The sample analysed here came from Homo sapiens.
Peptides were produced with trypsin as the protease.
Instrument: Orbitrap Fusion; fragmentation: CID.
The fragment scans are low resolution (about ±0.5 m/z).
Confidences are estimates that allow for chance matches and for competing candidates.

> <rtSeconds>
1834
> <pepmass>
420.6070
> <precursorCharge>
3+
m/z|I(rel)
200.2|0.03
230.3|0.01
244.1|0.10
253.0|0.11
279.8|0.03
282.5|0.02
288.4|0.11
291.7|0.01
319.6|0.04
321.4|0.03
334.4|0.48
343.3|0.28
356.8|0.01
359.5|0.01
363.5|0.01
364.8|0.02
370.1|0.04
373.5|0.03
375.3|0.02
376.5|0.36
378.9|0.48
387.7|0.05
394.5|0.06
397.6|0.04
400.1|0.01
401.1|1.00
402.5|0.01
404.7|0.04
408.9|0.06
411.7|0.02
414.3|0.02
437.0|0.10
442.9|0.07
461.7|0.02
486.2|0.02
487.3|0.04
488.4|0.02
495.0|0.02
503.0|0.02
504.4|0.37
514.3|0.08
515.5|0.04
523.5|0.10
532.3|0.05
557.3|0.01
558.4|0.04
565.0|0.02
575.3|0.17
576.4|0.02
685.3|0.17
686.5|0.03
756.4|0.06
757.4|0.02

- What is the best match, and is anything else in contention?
  #1 [TMT6plex]-AITK[Acetyl]AQK[TMT6plex], highly likely, 90%

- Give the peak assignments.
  {"y_2(2+)": 253.0, "y_3(2+)": 288.4, "b_4-H2O(2+)": 334.4, "b_4(2+)": 343.3, "y_4(2+)": 373.5, "y_1": 376.5, "b_5(2+)": 378.9, "b_2": 414.3, "b_6(2+)": 442.9, "y_2": 504.4, "y_3-NH3": 558.4, "y_3": 575.3, "y_3+i": 576.4, "b_4": 685.3, "b_4+i": 686.5, "b_5": 756.4, "b_5+i": 757.4}

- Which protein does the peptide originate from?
  Histone H2B type 1-B (H2BC3, P33778), residues 18 to 24.